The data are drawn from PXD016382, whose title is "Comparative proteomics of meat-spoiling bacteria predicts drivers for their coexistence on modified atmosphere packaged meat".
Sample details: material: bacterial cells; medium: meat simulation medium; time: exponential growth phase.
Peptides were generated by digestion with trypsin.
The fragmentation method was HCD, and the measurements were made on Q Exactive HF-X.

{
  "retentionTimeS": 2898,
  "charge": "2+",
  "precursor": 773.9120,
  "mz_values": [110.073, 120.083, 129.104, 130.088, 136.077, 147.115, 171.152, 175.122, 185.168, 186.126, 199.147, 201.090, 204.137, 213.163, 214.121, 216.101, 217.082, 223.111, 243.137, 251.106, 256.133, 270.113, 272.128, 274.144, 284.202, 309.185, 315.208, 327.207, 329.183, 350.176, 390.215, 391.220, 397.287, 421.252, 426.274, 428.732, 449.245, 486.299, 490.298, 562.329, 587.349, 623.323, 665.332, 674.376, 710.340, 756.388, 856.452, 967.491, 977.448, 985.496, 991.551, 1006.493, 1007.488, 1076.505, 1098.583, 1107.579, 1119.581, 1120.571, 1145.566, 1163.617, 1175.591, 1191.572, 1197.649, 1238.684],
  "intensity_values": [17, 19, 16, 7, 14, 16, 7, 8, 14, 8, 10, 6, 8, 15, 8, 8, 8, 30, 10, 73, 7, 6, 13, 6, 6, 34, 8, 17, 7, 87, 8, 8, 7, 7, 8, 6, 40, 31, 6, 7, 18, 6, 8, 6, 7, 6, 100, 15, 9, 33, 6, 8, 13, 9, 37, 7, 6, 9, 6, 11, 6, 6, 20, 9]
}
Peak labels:
- 147.115: y1 +K
- 486.299: y4 +PLE
- 587.349: y5 +T
- 856.452: y8 +PGD
- 428.732: y8^2+
- 985.496: y9 +E
- 1098.583: y10 +I
- 1197.649: y11 +V
- 251.106: b2 +SY
- 350.176: b3 +V
- 449.245: b4 +V
- 562.329: b5 +I
- 129.104: y1-H2O
- 130.088: y1-NH3
- 967.491: y9-H2O
- 223.111: a2
- 421.252: a4
- 171.152: internal VV-CO
- 185.168: internal VI-CO
- 199.147: internal VV
- 213.163: internal VI
- 217.082: internal DT
- 243.137: internal IE
- 270.113: internal PGD
- 136.077: Y immonium
Top hit: SYVVIEPGDTPLEK [very strong]
Modifications: none
Mass error: +10.9 ppm
Bond coverage: 8 of 13
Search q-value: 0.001
From protein: DNA-directed RNA polymerase subunit beta' (rpoC, A0AAW9JXY1)
Position in protein: 133-146
Precursor neutral mass: 1545.809 Da
Termini: one end was not made by the enzyme